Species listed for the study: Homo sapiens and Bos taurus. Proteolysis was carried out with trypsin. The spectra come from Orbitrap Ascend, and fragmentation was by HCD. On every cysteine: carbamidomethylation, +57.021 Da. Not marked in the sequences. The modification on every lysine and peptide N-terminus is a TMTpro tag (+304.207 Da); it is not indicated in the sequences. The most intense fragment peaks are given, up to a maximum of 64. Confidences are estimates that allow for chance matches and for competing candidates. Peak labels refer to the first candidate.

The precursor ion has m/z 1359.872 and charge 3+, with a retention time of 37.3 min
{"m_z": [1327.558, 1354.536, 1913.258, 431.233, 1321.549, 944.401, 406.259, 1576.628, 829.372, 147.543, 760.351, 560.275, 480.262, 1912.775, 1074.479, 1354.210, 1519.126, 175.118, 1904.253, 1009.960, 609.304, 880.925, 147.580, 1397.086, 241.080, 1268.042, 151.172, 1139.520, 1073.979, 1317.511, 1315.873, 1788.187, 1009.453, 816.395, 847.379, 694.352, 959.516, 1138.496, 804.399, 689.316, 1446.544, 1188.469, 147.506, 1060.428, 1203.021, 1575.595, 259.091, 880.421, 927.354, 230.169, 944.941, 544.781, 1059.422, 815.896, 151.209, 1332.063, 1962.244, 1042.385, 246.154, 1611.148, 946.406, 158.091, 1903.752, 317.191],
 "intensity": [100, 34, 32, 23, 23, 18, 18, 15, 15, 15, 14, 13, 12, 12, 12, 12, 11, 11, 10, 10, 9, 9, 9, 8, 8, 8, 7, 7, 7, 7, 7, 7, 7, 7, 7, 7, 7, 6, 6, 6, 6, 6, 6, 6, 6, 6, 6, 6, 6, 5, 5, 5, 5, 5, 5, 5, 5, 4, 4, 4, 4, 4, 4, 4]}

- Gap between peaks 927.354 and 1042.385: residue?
  It works out to 115.031, which fits aspartate (D) (residue mass 115.027).

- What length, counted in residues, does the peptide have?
  34 amino acid residues.

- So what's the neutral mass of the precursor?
  The value is 4076.594 Da, the product of (m/z − 1.00728) and 3.

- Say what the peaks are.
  [(431.233, "y5"), (944.401, "y10-H3PO4"), (406.259, "b1"), (829.372, "y9-H3PO4"), (760.351, "y8"), (560.275, "y6"), (480.262, "b6++"), (1074.479, "b17++ iso1"), (175.118, "y1"), (1009.960, "b16++ iso1"), (609.304, "b8++"), (880.925, "b14++ iso1"), (241.080, "internal-EE-H2O"), (1073.979, "b17++"), (1317.511, "y13-H3PO4"), (1009.453, "b16++"), (816.395, "b13++ iso1"), (694.352, "b10++"), (959.516, "b6"), (1138.496, "b18++"), (689.316, "y7"), (1446.544, "y14-H3PO4"), (1188.469, "y12-H3PO4"), (1060.428, "y11-H3PO4 iso1"), (1203.021, "b19++"), (1575.595, "y15-H3PO4"), (259.091, "internal-EE"), (880.421, "b14++"), (927.354, "y9"), (944.941, "b15++"), (544.781, "b7++"), (1059.422, "y11-H3PO4"), (815.896, "b13++"), (1332.063, "b21++"), (1042.385, "y10"), (246.154, "y2"), (158.091, "y1-NH3"), (317.191, "y3")]

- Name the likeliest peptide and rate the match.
  TPQRGDEEGLGGEEEEEEEEEEEDDS(ph)AEEGGAAR
Probability: 99%
Lower-ranked matches: none

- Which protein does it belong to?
  Lysine-specific demethylase 2A (KDM2A, Q9Y2K7, Homo sapiens), residues 844 to 877.

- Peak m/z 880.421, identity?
  The peak at m/z 880.421 is b14++: the first 14 residues (TPQRGDEEGLGGEE), charge 2+.

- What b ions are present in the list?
  b1, b6, b7, b8, b10, b13, b14, b15, b16, b17, b18, b19 and b21.

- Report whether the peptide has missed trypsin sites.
  Yes, 1: after R4.